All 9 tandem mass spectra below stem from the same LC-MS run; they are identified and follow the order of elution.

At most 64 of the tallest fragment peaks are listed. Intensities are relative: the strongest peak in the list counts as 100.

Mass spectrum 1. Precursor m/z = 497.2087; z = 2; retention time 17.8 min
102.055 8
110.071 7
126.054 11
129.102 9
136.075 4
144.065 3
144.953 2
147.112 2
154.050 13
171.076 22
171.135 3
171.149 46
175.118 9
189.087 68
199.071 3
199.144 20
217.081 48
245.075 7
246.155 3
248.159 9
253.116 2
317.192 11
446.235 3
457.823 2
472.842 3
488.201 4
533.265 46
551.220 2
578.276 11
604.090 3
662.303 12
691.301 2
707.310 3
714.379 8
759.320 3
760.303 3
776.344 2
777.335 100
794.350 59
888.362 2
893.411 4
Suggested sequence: SEN(+0.98)ESEAAR
Certainty: almost certain
Modified residues: deamidation on N3
From protein: Vacuolar protein sorting-associated protein 4B (VPS4B, O75351)
Annotated peaks:
immonium E 102.06
y1 175.12
a2 189.09
b2-H2O 199.07
b2 217.08
EN(+0.98) internal 245.08
y2 246.16
y3 317.19
y4 446.24
precursor-H2O(2+) 488.20
y5 533.27
y6 662.30
y7-H2O 759.32
y7-NH3 760.30
y7 777.34
y8-H2O 888.36

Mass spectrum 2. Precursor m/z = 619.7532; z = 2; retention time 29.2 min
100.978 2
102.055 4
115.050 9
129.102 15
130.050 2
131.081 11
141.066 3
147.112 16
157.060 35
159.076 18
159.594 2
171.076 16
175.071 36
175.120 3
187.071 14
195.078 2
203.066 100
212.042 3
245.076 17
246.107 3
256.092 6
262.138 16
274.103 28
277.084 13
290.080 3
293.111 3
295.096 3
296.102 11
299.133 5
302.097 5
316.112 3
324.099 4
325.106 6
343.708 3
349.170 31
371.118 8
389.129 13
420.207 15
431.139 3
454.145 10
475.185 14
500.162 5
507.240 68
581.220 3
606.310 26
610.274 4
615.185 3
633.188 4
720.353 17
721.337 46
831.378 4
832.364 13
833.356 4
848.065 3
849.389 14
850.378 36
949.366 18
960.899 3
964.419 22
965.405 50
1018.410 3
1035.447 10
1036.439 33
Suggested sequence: SDADEN(+0.98)VSASDK
Certainty: almost certain
Modified residues: deamidation on N6
From protein: DNA repair protein RAD50 (RAD50, Q92878)
Annotated peaks:
immonium E 102.06
y1-H2O 129.10
SA-CO internal 131.08
SA-H2O internal 141.07
y1 147.11
SA internal 159.08
a2 175.07
DA internal 187.07
b2 203.07
DE internal 245.08
a3 246.11
b3-H2O 256.09
y2 262.14
b3 274.10
DAD internal 302.10
ADE internal 316.11
y3 349.17
b4-H2O 371.12
b4 389.13
y4 420.21
DADE internal 431.14
b5-H2O 500.16
y5 507.24
y6 606.31
b6-H2O 615.19
y7 721.34
y8-H2O 832.36
y8-NH3 833.36
y8 850.38
y9 965.41
y10 1036.44

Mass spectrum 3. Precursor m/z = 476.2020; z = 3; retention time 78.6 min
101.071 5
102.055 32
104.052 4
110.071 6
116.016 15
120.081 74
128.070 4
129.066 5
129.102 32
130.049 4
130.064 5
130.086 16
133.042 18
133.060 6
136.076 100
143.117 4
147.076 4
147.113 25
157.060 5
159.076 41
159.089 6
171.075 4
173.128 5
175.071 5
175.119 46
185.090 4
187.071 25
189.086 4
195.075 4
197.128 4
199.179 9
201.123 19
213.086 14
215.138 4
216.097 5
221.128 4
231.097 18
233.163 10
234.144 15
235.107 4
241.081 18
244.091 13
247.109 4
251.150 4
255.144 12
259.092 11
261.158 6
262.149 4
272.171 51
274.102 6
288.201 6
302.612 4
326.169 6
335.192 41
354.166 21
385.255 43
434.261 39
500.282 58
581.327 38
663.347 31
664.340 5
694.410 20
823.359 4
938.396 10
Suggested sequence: DASSQDC(+57.02)YDIPR
Certainty: almost certain
Modified residues: carbamidomethylation on C7
From protein: GRB2-associated-binding protein 1 (GAB1, Q13480)
Annotated peaks:
immonium Q 101.07
immonium C(cam) 133.04
immonium Y 136.08
a2 159.08
y1 175.12
b2 187.07
y2-NH3 255.14
y2 272.17
b3 274.10
DIP internal 326.17
y3 385.26
y4 500.28
y5 663.35
y7 938.40

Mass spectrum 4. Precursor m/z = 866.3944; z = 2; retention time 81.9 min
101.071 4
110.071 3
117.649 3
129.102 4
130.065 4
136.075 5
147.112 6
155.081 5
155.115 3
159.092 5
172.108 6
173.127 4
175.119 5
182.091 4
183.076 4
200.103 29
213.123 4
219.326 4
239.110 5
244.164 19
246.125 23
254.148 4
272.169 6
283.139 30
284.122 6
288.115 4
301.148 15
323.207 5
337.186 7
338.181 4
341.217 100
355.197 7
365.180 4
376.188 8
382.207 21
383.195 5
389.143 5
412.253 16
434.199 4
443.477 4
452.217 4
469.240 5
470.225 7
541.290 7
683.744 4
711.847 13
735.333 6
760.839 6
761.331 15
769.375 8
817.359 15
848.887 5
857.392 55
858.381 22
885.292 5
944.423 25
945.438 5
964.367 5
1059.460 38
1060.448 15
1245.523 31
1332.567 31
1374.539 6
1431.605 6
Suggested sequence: QATVSWDSGGSDEAPPK
Certainty: almost certain
Modified residues: none
From protein: Focal adhesion kinase 1 (PTK2, Q05397)
Annotated peaks:
a1 101.07
y1-H2O 129.10
y1 147.11
immonium W 159.09
a2 172.11
b2-H2O 182.09
b2-NH3 183.08
b2 200.10
y2 244.16
b3-H2O 283.14
b3-NH3 284.12
b3 301.15
y3-H2O 323.21
y3 341.22
b4-H2O 382.21
b4-NH3 383.20
SWD internal 389.14
y4 412.25
b5-H2O 469.24
b5-NH3 470.23
y5 541.29
y9 857.39
y10 944.42
y11 1059.46
y12 1245.52
y13 1332.57
b14-NH3 1374.54
y14 1431.61

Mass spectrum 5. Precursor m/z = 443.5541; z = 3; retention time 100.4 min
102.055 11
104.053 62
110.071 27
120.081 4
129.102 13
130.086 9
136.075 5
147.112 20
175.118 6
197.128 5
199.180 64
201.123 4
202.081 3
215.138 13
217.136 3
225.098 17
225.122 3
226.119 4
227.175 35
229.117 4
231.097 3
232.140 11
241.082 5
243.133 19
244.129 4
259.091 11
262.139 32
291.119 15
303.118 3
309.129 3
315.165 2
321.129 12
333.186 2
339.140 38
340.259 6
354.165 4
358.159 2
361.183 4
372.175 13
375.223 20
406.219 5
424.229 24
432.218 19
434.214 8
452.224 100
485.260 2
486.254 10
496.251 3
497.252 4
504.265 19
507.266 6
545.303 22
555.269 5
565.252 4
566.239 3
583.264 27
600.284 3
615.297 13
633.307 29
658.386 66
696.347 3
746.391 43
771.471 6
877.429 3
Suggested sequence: HSNLMLEELDK
Certainty: almost certain
Modified residues: none
From protein: Band 4.1-like protein 2 (EPB41L2, O43491)
Annotated peaks:
immonium E 102.06
immonium M 104.05
immonium H 110.07
y1-H2O 129.10
y1-NH3 130.09
y1 147.11
LD-CO internal 201.12
SN internal 202.08
LE-CO internal 215.14
b2 225.10
LE-H2O internal 225.12
LD internal 229.12
EE-CO internal 231.10
EE-H2O internal 241.08
LE internal 243.13
y2-H2O 244.13
EE internal 259.09
y2 262.14
SNL internal 315.17
b3-H2O 321.13
b3 339.14
LEE-H2O internal 354.17
ELD internal 358.16
LEE internal 372.18
y3 375.22
a4 424.23
b4-H2O 434.21
b4 452.22
LEEL internal 485.26
y4-H2O 486.25
y4 504.27
a5 555.27
b5-H2O 565.25
b5-NH3 566.24
b5 583.26
y5-H2O 615.30
y5 633.31
b6 696.35
y6 746.39
y7 877.43

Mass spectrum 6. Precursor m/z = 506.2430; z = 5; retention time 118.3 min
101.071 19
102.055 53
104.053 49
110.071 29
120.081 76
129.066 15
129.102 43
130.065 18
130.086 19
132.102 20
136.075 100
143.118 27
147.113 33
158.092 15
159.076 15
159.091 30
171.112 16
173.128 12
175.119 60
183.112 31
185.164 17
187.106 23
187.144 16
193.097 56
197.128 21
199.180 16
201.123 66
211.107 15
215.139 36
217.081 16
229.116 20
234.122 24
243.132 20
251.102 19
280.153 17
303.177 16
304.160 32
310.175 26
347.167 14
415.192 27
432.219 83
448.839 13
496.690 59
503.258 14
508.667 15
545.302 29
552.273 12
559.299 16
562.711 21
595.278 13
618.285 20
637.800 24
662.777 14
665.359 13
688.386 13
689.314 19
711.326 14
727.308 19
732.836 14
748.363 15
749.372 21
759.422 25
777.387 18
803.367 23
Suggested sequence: EVVAGSHELGQDYEHVTMLQER
Certainty: highly likely
Modified residues: none
From protein: Spectrin beta chain, non-erythrocytic 1 (SPTBN1, Q01082)
Annotated peaks:
immonium Q 101.07
a1 102.06
immonium M 104.05
immonium H 110.07
immonium Y 136.08
y1-NH3 158.09
y1 175.12
a2 201.12
b2-H2O 211.11
b2 229.12
y2 304.16
b3-H2O 310.18
y3-NH3 415.19
y3 432.22
y4 545.30
y6 777.39
y13(2+) 803.37

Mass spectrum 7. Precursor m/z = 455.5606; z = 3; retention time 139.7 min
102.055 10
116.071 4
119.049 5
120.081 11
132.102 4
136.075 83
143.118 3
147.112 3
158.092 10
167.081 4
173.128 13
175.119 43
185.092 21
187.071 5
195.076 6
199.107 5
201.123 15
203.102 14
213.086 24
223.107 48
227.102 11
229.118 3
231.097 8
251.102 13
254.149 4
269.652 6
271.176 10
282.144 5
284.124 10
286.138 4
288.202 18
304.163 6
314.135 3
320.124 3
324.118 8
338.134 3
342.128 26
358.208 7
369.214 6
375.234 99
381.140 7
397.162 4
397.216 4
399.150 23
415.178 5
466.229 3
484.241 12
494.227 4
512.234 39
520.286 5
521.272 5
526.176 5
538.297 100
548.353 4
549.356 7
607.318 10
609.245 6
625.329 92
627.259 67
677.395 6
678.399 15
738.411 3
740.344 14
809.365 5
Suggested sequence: DPEGLDISYSLR
Certainty: almost certain
Modified residues: none
From protein: Cadherin-17 (CDH17, Q12864)
Annotated peaks:
immonium E 102.06
immonium Y 136.08
y1-NH3 158.09
IS-CO internal 173.13
y1 175.12
a2 185.09
EG internal 187.07
b2-H2O 195.08
PE-CO internal 199.11
IS internal 201.12
b2 213.09
SY-CO internal 223.11
PE internal 227.10
LD internal 229.12
SY internal 251.10
y4(2+) 269.65
y2-NH3 271.18
PEG internal 284.12
GLD internal 286.14
y2 288.20
y5-H2O(2+) 304.16
a3 314.14
SYS-H2O internal 320.12
b3-H2O 324.12
SYS internal 338.13
b3 342.13
y3-NH3 358.21
y3 375.23
b4-H2O 381.14
b4 399.15
a5 484.24
b5-H2O 494.23
b5 512.23
y4-H2O 520.29
y4-NH3 521.27
y4 538.30
y5-H2O 607.32
b6-H2O 609.25
y5 625.33
b6 627.26
y6 738.41
b7 740.34
b8-H2O 809.37

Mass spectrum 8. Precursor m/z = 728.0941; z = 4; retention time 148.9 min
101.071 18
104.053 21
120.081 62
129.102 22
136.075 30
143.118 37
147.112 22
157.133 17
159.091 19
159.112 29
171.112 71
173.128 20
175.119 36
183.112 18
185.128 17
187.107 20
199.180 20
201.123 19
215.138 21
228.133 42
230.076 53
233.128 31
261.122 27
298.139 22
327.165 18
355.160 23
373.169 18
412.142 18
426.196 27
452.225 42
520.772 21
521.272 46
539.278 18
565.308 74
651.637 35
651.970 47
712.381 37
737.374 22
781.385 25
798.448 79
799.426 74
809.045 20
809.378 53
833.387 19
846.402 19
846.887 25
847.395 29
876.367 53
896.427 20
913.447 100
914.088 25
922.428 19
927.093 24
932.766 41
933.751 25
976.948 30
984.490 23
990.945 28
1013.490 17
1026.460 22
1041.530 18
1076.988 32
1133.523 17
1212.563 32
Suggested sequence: LGN(+0.98)SIGTLTAHDRDEENTANSFLNYR
Certainty: almost certain
Modified residues: deamidation on N3
From protein: Cadherin-17 (CDH17, Q12864)
Annotated peaks:
immonium F 120.08
immonium Y 136.08
a2 143.12
b2 171.11
SI-CO internal 173.13
y1 175.12
SI-H2O internal 183.11
SI internal 201.12
TL internal 215.14
LN internal 228.13
b4-H2O 355.16
b4 373.17
y3 452.23
y4 565.31
y5 712.38
y6-H2O 781.39
y22(3+) 846.40
b16-H2O(2+) 846.89
b16-NH3(2+) 847.40
y7-NH3 896.43
y7 913.45
y25(3+) 932.77
y8 984.49
y16(2+) 990.95
y17(2+) 1026.46
y18(2+) 1076.99
y19(2+) 1133.52
y21(2+) 1212.56

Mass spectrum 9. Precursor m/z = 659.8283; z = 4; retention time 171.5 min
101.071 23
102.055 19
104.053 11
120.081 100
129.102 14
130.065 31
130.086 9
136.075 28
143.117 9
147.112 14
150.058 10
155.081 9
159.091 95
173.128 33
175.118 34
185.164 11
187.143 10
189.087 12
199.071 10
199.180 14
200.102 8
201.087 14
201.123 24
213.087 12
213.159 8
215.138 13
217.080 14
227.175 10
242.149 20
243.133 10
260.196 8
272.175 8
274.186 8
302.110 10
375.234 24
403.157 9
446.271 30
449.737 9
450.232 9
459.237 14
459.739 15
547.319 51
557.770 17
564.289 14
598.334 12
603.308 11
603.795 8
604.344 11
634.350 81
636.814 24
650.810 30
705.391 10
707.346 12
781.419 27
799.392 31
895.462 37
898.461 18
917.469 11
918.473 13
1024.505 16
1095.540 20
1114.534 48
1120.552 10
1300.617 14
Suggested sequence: LSSRPEEVTDWLQAENFSTATVR
Certainty: almost certain
Modified residues: none
From protein: Epidermal growth factor receptor kinase substrate 8-like protein 3 (EPS8L3, Q8TE67)
Annotated peaks:
immonium Q 101.07
immonium E 102.06
immonium F 120.08
immonium W 159.09
a2 173.13
y1 175.12
ST internal 189.09
TD-H2O internal 199.07
QA internal 200.10
AE internal 201.09
b2 201.12
TD internal 217.08
LQ internal 242.15
y2 274.19
DW internal 302.11
y3 375.23
TDW internal 403.16
y4 446.27
b8(2+) 449.74
y5 547.32
b10(2+) 557.77
y11-NH3(2+) 603.80
y6 634.35
b11(2+) 650.81
b12(2+) 707.35
y7 781.42
b7 799.39
y8 895.46
b8 898.46
y9 1024.51
y10 1095.54
b10 1114.53
b11 1300.62

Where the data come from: The sample comes from Homo sapiens. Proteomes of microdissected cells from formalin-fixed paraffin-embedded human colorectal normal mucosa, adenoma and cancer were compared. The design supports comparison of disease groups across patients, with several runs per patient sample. Sample conditions: material: colorectal tissue, microdissected cells (FFPE); clinical group: adenoma. Proteins were cut into peptides with trypsin. Fragmentation technique: HCD.